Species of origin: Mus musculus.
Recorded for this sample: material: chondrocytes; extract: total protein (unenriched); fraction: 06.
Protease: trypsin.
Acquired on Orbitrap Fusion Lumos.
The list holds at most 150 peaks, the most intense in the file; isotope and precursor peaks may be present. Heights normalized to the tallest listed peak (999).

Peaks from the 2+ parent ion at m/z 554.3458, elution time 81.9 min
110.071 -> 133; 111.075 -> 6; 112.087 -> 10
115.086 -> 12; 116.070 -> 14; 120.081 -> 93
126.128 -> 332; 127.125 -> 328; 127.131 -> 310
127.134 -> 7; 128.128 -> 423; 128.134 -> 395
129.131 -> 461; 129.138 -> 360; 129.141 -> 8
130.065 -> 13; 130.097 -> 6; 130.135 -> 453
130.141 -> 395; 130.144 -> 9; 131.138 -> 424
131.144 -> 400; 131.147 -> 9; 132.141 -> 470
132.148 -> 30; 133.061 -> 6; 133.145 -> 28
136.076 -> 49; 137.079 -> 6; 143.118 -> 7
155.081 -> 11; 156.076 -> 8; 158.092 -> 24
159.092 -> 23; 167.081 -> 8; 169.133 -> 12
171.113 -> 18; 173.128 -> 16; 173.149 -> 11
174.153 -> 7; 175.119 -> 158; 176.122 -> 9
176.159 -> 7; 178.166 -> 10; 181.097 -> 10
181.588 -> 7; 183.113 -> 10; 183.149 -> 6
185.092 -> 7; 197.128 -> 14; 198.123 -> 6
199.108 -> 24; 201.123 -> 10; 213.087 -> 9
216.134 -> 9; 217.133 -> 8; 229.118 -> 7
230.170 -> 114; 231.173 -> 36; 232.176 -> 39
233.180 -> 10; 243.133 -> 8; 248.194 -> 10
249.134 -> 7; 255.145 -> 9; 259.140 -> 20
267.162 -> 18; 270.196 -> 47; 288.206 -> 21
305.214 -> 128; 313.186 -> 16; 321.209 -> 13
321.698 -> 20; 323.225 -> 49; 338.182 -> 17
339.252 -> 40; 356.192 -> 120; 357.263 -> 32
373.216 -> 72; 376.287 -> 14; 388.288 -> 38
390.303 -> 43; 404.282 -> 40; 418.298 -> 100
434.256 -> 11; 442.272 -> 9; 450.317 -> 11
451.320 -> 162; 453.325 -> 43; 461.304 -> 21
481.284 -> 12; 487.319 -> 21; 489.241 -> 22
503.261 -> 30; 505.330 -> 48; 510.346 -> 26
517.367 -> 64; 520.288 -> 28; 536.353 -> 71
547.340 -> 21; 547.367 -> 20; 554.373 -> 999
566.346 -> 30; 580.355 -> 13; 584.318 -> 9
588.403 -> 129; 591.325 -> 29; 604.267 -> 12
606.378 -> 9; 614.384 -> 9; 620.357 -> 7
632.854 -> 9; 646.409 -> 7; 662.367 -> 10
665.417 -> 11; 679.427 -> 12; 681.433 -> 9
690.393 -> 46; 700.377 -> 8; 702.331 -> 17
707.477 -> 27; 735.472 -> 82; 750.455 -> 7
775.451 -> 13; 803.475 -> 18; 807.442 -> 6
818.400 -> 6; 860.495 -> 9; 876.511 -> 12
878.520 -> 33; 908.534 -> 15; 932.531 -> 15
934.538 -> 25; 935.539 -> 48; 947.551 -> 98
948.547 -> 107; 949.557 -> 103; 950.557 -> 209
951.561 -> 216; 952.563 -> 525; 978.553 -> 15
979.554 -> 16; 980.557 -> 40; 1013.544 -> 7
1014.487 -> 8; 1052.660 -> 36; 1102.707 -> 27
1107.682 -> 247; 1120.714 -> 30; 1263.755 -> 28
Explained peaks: y1 = 175.12, y3 = 373.22, y4 = 520.29, y5 = 591.33, y6 = 690.39, b1 = 418.30, b2 = 517.37, b3 = 588.40, b4 = 735.47, y1-NH3 = 158.09, y2-NH3 = 259.14, y3-NH3 = 356.19, y4-NH3 = 503.26, a1 = 390.30, a4 = 707.48, p = 1107.68, Imm-R-NH3 = 112.09, Imm-F = 120.08, cleaved tag = 305.21, tag reporter = 126.13, tag reporter = 127.13, tag reporter = 127.13, tag reporter = 127.13, tag reporter = 128.13, tag reporter = 128.13, tag reporter = 129.13, tag reporter = 129.14, tag reporter = 129.14, tag reporter = 130.14, tag reporter = 130.14, tag reporter = 130.14, tag reporter = 131.14, tag reporter = 131.14, tag reporter = 131.15, tag reporter = 132.14, tag reporter = 132.15, tag reporter = 133.15, y1 iso1 = 176.12
Putative peptide: [+304.2071]-LVAFPTR
Confidence: secure, 98%
Competing matches: nothing close
Mods: a TMTpro tag on the N-terminus
Calculated monoisotopic mass: 1106.6773 Da
Mass error: -0.2 ppm
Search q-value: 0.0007
Taxon: Mus musculus
Observed mass: 1106.677 Da